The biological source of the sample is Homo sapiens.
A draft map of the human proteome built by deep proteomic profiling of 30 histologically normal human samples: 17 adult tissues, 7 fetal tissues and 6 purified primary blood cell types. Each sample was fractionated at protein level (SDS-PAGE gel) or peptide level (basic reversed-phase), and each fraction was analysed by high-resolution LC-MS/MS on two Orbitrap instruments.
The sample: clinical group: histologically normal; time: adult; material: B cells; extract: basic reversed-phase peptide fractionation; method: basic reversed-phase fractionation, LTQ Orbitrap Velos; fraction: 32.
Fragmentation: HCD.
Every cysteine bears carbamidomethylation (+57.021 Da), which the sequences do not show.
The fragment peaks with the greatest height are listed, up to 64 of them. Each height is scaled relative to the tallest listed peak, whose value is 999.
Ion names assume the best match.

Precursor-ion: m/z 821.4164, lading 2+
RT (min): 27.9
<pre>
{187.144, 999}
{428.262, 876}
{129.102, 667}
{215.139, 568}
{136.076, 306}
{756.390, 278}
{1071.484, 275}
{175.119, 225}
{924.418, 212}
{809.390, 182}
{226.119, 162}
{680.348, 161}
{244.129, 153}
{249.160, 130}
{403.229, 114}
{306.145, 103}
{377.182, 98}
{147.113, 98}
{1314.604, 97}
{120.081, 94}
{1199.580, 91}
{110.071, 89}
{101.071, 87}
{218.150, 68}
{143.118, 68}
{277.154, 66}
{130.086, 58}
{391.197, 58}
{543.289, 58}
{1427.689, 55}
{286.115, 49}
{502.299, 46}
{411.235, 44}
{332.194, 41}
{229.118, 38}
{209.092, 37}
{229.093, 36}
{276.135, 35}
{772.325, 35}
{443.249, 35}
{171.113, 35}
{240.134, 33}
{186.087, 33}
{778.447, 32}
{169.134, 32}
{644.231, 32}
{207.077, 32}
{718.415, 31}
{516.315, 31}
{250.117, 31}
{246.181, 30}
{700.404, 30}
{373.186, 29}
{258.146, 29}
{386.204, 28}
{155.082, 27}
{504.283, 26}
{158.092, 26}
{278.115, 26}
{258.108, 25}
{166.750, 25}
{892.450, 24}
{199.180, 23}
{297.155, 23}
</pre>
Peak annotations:
m/z 175.12: y1 +R
m/z 428.26: y4 +GPV
m/z 543.29: y5 +D
m/z 680.35: y6 +H
m/z 809.39: y7 +E
m/z 924.42: y8 +D
m/z 1071.48: y9 +F
m/z 1199.58: y10 +K
m/z 1314.60: y11 +D
m/z 1427.69: y12 +I
m/z 215.14: b2 +TL
m/z 443.25: b4 +ID
m/z 718.42: b6 +KF
m/z 158.09: y1-17
m/z 411.24: y4-17
m/z 700.40: b6-18
m/z 187.14: a2
m/z 155.08: internal GP
m/z 229.12: internal ID
m/z 244.13: internal DK
m/z 391.20: internal DKF
m/z 504.28: internal IDKF
m/z 110.07: H immonium
m/z 120.08: F immonium
Candidates:
1. TLIDKFDEHDGPVR	very strong, 99%
PTMs: none
Molecular formula: C72H112N20O24
Mass error: +1.5 ppm
Explained intensity: 59%
Bond coverage: 10 of 13
Source protein: Coatomer subunit alpha (COPA, P53621)
Position in protein: 42-55
Stretches of unproven order: T1-L2, G11-V13